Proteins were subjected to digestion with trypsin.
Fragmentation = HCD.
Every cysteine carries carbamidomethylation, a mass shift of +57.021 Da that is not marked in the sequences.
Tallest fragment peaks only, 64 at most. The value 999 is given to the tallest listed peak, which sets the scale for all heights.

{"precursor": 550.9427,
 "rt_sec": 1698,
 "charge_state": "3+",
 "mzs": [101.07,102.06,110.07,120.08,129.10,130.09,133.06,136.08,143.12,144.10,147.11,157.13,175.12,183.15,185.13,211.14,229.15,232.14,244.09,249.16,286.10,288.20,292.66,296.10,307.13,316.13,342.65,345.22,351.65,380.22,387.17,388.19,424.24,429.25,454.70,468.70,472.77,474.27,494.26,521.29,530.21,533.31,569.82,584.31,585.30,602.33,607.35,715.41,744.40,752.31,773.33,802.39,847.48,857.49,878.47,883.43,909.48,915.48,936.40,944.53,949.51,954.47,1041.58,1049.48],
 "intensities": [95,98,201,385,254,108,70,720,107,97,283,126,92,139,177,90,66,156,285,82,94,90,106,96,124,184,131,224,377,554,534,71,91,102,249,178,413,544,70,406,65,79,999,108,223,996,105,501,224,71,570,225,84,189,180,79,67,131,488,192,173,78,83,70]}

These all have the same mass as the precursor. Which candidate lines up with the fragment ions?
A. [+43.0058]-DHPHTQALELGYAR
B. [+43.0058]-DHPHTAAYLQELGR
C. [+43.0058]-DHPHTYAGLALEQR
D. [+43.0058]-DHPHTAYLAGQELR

B, [+43.0058]-DHPHTAAYLQELGR.

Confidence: 99%
Peak labels:
602.33  y5
136.08  imm(Y)
773.33  b7
474.27  y4
387.17  b7 2+
715.41  y6
936.40  b8
351.65  b6 2+
345.22  y3
585.30  y5-NH3
110.07  imm(H)
316.13  b5 2+
878.47  y7
468.70  b8 2+
949.51  y8
232.14  y2
342.65  b6-H2O 2+
307.13  b5-H2O 2+
584.31  y5-H2O
292.66  y5-H2O 2+
102.06  imm(E)
296.10  b2
101.07  imm(Q)
175.12  y1
1049.48  b9
530.21  b4